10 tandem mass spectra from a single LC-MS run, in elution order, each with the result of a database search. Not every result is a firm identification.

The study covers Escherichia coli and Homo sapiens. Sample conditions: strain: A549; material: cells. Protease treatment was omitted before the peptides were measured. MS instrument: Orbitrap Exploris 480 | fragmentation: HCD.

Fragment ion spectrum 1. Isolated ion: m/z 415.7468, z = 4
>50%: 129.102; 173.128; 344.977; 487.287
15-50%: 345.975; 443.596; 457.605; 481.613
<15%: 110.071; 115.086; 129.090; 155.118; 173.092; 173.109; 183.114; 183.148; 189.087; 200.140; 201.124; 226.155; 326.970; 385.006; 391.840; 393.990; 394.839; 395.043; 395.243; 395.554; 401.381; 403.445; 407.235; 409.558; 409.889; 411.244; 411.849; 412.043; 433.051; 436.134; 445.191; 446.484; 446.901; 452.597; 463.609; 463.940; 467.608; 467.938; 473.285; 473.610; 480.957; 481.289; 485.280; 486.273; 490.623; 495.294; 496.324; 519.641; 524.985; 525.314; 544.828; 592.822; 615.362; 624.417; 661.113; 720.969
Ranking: unassigned

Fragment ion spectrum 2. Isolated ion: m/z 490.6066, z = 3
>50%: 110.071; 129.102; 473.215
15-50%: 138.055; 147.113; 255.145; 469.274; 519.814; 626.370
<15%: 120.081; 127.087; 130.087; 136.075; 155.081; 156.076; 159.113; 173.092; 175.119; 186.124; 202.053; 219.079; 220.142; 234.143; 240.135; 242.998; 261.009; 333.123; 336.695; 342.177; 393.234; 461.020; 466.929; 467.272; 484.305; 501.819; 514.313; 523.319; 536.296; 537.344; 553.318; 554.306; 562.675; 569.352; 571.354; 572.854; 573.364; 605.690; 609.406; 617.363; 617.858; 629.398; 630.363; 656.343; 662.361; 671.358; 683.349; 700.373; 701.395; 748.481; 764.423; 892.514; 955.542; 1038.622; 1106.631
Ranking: no confident match

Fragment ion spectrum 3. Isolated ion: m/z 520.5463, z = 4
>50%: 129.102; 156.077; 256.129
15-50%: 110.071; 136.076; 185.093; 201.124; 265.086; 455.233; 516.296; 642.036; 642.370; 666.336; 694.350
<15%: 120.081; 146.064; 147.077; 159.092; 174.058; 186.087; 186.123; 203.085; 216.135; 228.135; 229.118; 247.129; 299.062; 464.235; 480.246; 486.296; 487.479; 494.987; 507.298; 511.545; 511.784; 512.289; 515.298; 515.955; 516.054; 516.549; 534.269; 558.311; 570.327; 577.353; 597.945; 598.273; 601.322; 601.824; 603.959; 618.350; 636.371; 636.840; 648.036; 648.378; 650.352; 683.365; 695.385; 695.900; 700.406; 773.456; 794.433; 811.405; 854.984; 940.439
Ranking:
1. PQLRRVFQKYTKYSKH | doubtful
Fragment matches: 156.08 [y1], 534.27 [y4], 577.35 [b9 2+], 773.46 [b12 2+], 854.98 [b13 2+], 570.33 [b13 3+], 642.04 [b15 3+], 700.41 [b11-H2O 2+], 480.25 [internal TKYS], 110.07 [immonium H], 120.08 [immonium F], 136.08 [immonium Y], 642.37 [b15 3+ isotope]

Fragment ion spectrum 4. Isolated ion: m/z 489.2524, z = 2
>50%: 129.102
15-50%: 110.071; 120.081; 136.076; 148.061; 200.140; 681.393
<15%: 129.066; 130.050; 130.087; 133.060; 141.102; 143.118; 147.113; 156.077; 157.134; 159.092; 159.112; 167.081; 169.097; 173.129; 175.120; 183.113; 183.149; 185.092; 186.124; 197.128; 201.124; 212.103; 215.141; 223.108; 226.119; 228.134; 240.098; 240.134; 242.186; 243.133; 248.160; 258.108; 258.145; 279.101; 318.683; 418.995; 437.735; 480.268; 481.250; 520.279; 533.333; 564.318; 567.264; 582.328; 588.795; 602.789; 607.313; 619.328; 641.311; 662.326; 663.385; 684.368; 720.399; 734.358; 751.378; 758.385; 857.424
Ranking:
1. EQLKTVME | leaning
Fragment matches: 148.06 [y1], 279.10 [y2], 607.31 [y5], 720.40 [y6], 258.11 [b2], 130.05 [y1-H2O], 240.10 [b2-H2O], 582.33 [b5-H2O], 681.39 [b6-H2O]

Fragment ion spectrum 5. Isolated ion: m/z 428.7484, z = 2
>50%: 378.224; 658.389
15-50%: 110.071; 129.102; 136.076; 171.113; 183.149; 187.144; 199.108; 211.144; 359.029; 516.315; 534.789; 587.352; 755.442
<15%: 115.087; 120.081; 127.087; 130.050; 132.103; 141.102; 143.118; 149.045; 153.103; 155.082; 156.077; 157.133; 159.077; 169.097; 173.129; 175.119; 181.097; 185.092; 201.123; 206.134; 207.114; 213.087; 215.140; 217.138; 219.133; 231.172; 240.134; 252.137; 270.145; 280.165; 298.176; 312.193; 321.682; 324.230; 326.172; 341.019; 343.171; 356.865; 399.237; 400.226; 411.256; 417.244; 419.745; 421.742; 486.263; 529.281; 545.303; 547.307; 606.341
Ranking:
1. TPAAVREL | fairly confident
Modified residues: none | Molecular formula: C37H65N11O12 | Cleavages seen: 6 of 7 | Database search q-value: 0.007
Fragment matches: 132.10 [y1], 417.24 [y3], 516.32 [y4], 587.35 [y5], 658.39 [y6], 755.44 [y7], 378.22 [y7 2+], 199.11 [b2], 270.15 [b3], 399.24 [y3-H2O], 181.10 [b2-H2O], 252.14 [b3-H2O], 171.11 [a2], 419.75 [precursor-H2O 2+], 141.10 [internal PA-CO], 169.10 [internal PA], 240.13 [internal PAA]

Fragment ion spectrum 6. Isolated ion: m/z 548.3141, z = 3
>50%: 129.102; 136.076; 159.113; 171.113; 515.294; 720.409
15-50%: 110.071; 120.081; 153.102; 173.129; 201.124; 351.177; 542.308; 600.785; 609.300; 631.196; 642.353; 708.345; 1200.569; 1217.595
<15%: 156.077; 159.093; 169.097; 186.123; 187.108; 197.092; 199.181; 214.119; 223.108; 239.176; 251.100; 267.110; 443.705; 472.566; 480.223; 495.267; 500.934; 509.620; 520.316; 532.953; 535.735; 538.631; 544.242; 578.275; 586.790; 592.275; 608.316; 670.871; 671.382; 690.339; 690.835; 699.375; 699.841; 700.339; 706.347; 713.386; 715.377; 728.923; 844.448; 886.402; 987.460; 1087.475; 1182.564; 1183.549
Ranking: unassigned

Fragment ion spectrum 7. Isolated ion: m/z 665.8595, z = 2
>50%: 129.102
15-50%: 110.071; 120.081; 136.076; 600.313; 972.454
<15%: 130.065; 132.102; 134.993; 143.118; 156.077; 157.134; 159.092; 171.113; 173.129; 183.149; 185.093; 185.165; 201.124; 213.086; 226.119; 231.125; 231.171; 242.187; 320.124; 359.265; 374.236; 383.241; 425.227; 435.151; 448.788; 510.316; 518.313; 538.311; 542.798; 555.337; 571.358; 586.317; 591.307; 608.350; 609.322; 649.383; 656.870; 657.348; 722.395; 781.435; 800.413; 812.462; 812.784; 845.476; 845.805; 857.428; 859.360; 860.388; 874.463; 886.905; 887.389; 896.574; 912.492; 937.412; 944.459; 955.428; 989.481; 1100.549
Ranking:
1. DGFDPRGNIKVL | confident
Modified residues: none | Molecular formula: C59H95N17O18 | Cleavages seen: 6 of 11 | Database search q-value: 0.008
Fragment matches: 132.10 [y1], 231.17 [y2], 359.27 [y3], 896.57 [y8], 448.79 [y8 2+], 608.35 [y11 2+], 320.12 [b3], 435.15 [b4], 972.45 [b9], 1100.55 [b10], 600.31 [b11 2+], 955.43 [b9-NH3], 591.31 [b11-H2O 2+], 944.46 [a9], 657.35 [precursor-NH3 2+], 425.23 [internal PRGN], 538.31 [internal PRGNI], 120.08 [immonium F]

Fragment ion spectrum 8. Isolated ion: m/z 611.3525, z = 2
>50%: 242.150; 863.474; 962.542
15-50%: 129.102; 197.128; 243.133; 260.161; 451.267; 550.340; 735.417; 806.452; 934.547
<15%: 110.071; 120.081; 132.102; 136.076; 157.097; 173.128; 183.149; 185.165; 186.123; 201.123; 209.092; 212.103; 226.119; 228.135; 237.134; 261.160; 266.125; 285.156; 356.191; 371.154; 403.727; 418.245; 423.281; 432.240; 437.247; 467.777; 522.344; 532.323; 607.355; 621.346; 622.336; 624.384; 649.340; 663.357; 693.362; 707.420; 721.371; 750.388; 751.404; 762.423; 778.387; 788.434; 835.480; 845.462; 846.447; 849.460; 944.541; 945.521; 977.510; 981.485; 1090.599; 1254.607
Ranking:
1. ISIHVGQAGVQI | confident
Modified residues: none | Molecular formula: C54H92N16O16 | Cleavages seen: 9 of 11 | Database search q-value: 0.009
Fragment matches: 132.10 [y1], 260.16 [y2], 201.12 [b2], 451.27 [b4], 550.34 [b5], 607.36 [b6], 735.42 [b7], 806.45 [b8], 403.73 [b8 2+], 863.47 [b9], 432.24 [b9 2+], 962.54 [b10], 1090.60 [b11], 242.15 [y2-H2O], 243.13 [y2-NH3], 532.32 [b5-H2O], 788.43 [b8-H2O], 845.46 [b9-H2O], 846.45 [b9-NH3], 944.54 [b10-H2O], 945.52 [b10-NH3], 173.13 [a2], 707.42 [a7], 835.48 [a9], 934.55 [a10], 129.10 [internal VG-CO], 157.10 [internal VG], 228.14 [internal VQ], 237.13 [internal HV], 285.16 [internal VGQ], 356.19 [internal VGQA], 110.07 [immonium H]

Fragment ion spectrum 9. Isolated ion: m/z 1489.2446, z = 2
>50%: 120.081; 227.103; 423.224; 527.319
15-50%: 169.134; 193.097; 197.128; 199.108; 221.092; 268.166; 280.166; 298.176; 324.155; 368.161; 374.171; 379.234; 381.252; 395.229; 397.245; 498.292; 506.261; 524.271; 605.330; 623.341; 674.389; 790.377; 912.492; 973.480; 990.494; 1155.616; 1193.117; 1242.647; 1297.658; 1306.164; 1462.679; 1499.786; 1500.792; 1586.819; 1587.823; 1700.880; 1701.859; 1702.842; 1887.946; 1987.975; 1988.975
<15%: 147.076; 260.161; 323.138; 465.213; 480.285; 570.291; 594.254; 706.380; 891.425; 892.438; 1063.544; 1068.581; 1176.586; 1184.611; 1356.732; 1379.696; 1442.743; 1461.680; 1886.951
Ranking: not identified

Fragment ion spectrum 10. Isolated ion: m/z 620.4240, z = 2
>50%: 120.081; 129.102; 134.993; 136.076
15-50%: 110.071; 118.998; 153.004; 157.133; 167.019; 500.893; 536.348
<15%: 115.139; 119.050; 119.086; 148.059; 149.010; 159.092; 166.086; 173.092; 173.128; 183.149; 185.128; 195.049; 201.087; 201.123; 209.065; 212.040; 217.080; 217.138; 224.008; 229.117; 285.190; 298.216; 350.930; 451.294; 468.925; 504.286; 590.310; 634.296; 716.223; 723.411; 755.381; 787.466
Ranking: not identified